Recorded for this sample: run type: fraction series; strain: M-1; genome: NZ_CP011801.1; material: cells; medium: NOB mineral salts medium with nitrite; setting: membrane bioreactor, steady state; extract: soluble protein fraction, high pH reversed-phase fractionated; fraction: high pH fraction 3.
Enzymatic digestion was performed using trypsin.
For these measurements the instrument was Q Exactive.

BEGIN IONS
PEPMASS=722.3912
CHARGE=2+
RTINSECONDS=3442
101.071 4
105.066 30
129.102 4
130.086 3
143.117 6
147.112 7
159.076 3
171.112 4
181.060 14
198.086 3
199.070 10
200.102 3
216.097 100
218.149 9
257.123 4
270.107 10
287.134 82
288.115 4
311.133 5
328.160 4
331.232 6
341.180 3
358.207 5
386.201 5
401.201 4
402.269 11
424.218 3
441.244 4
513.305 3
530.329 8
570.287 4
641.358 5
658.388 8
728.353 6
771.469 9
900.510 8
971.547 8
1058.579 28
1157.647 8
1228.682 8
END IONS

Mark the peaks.
ion	m/z
imm(Q)	101.071
y1-H2O	129.102
y1-NH3	130.086
internal-AV-CO	143.117
y1	147.112
internal-SA	159.076
internal-AV	171.112
b2-H2O	198.086
b2-NH3	199.070
internal-QA	200.102
b2	216.097
y2	218.149
internal-QQ	257.123
b3-NH3	270.107
b3	287.134
internal-SAE	288.115
internal-QQA	328.160
y3	331.232
a4	358.207
b4	386.201
internal-SAEI	401.201
y4	402.269
internal-IQQA	441.244
y5-NH3	513.305
y5	530.329
y6-NH3	641.358
y6	658.388
y7	771.469
y8	900.510
y9	971.547
y10	1058.579
y11	1157.647
y12	1228.682

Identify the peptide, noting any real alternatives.
SQAVSAEIQQALAK
P(correct): 99%
Not ruled out: none close

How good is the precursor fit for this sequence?
From the calculated m/z, 722.3937, an error of -3.5 ppm follows.

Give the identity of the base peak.
Ion: b2. m/z: 216.097. Corresponds to the first 2 residues (SQ), charge 1+.